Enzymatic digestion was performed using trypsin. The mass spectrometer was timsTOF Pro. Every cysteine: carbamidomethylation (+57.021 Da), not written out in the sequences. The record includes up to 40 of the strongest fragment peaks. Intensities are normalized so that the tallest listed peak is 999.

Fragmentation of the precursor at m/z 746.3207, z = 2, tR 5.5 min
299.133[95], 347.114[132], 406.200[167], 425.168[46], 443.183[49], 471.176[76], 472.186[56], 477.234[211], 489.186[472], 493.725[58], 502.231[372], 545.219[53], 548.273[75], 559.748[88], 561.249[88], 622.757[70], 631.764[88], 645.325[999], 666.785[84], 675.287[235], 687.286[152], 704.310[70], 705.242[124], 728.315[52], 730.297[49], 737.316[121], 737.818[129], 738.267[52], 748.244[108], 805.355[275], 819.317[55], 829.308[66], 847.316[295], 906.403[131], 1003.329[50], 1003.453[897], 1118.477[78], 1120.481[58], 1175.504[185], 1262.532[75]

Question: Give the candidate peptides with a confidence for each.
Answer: AASSGDPTCPAAGSSR
How sure: 99%

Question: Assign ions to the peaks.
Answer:
b4-H2O	299.133
internal SSGD	347.114
y4	406.200
b6-H2O	471.176
y5	477.234
b6	489.186
y10(2+)	502.231
y6	548.273
y11(2+)	559.748
y13-H2O(2+)	622.757
y13(2+)	631.764
y7	645.325
y14(2+)	675.287
b8	687.286
p-H2O(2+)	737.316
p-H2O(2+) 13C	737.818
y8	805.355
a9	819.317
b9-H2O	829.308
b9	847.316
y9	906.403
y10	1003.453
y11	1118.477
y12	1175.504
y13	1262.532

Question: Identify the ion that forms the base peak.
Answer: Peak m/z 645.325 -> y7: the last 7 residues (PAAGSSR), charge 1+.

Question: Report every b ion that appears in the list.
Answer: b6, b8 and b9.